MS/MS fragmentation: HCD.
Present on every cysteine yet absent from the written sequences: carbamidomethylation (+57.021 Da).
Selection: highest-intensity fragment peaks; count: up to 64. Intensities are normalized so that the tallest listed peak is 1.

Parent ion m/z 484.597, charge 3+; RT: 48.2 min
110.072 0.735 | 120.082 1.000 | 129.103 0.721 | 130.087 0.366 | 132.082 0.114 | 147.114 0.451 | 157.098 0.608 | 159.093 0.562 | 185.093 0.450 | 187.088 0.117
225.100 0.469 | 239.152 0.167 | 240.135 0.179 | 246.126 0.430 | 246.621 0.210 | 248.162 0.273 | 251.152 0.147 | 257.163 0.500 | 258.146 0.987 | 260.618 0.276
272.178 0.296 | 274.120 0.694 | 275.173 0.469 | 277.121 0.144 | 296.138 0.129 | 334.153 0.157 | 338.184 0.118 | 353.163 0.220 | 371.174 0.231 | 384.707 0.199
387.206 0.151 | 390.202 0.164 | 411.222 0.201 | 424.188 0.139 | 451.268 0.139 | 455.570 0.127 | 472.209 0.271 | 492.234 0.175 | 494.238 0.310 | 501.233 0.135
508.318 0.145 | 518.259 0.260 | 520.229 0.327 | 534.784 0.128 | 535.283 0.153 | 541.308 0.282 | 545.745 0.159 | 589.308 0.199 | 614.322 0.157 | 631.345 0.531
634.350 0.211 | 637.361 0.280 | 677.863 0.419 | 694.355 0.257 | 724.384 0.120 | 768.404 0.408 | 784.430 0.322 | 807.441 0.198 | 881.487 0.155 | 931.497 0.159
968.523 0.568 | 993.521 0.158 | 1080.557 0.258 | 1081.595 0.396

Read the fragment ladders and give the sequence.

The 3+ precursor ion, m/z 484.597, has neutral mass 1450.769 Da.

y series, reading in from the C-terminus, initial value water plus a proton (19.018):
y1 147.114: +128.096 = K
y2 275.173: +128.059 = Q
y3 390.202: +115.029 = D
y4 518.259: +128.057 = Q
y5 631.345: +113.086 = L/I
y6 768.404: +137.059 = H
y7 881.487: +113.083 = L/I
y8 968.523: +87.036 = S
The last y ion falls 483.25 short of MH+, which corresponds to a gap of unknown composition

The b ions, taken from the N-terminus, build up from a proton (1.007):
b2 185.093: +184.086 = a gap that may be P + S (this step gives no order)
b3 371.174: +186.081 = W

b 371.174 plus y 968.523 differs from the neutral mass plus two protons by 113.09 = L/I

Putting the steps together: (184.086 Da)WLSLHLQDQK. This is not a full sequence. Read L as L or I.

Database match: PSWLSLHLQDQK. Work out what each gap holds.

Gap 184.086 -> PS (184.085)
Calculated mass 1450.757 Da; observed 1450.769 Da.

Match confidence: near certain, 99%
Fragment ions:
147.114 y1
275.173 y2
390.202 y3
518.259 y4
631.345 y5
768.404 y6
384.707 y6 2+
881.487 y7
968.523 y8
541.308 y9 2+
634.350 y10 2+
677.863 y11 2+
185.093 b2
371.174 b3
411.222 b7 2+
589.308 b10 2+
129.103 y1-H2O
130.087 y1-NH3
257.163 y2-H2O
258.146 y2-NH3
187.088 y3-NH3 2+
501.233 y4-NH3
614.322 y5-NH3
353.163 b3-H2O
157.098 a2
246.126 internal SW-CO
251.152 internal LH
274.120 internal SW
338.184 internal SLH
387.206 internal SWL
451.268 internal LSLH
494.238 internal HLQD
110.072 imm(H)
159.093 imm(W)